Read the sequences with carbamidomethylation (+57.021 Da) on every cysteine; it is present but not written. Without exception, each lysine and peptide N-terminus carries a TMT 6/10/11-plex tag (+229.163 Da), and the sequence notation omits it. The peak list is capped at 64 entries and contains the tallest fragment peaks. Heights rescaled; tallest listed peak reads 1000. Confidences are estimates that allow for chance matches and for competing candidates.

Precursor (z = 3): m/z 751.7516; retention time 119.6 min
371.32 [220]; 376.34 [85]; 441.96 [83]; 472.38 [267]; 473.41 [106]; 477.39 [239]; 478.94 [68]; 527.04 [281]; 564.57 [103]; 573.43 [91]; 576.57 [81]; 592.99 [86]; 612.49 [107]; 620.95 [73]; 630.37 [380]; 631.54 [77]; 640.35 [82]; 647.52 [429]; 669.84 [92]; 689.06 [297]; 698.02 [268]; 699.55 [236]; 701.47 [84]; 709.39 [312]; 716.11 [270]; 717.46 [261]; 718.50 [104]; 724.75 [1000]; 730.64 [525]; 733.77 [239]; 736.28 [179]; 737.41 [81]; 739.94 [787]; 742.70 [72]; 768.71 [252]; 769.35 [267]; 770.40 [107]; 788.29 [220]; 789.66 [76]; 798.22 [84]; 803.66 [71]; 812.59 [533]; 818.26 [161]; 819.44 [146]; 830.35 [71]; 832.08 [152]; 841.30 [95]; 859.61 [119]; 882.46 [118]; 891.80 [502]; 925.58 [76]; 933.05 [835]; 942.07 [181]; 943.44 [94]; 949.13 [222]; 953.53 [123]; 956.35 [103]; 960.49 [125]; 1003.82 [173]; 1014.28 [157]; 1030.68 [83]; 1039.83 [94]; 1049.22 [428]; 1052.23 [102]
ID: VPGNVDAAVQLTAASGTTPVR 99%
Modified residues: only the fixed ones | Elemental formula: C94[13C]4H166N27[15N]O32 | Backbone bonds with an ion: 9 of 20 | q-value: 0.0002 | Protein: Sacsin (SACS, Q9NZJ4) | Species: Homo sapiens
Marked peaks: b_13-H2O++ (724.75) | b_18-H2O++ (933.05) | b_15++ (812.59) | b_17++ (891.80) | b_11++ (647.52) | y_6 (630.37) | b_12-H2O++ (689.06) | b_12++ (698.02) | y_4 (472.38) | y_7 (717.46) | y_3 (371.32) | b_18++ (942.07) | y_10 (960.49) | b_8 (953.53) | y_9 (859.61) | b_7 (882.46) | y_4 isotope (473.41) | y_7 isotope (718.50) | b_16++ (841.30) | y_5 (573.43) | y_6 isotope (631.54) | a_8 (925.58) | b_15-H2O++ (803.66)

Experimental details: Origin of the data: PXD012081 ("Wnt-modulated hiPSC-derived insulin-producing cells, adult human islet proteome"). The sample was obtained from Homo sapiens. Recorded for this sample: run type: fraction series; material: hiPSC-derived pancreatic endocrine cells and adult pancreatic islets (mixed in TMT pool); extract: basic pH reversed-phase peptide fraction. enzyme=trypsin. For these measurements the instrument was Orbitrap Fusion and fragmentation was done by CID. The fragment scans are low resolution (about ±0.5 m/z).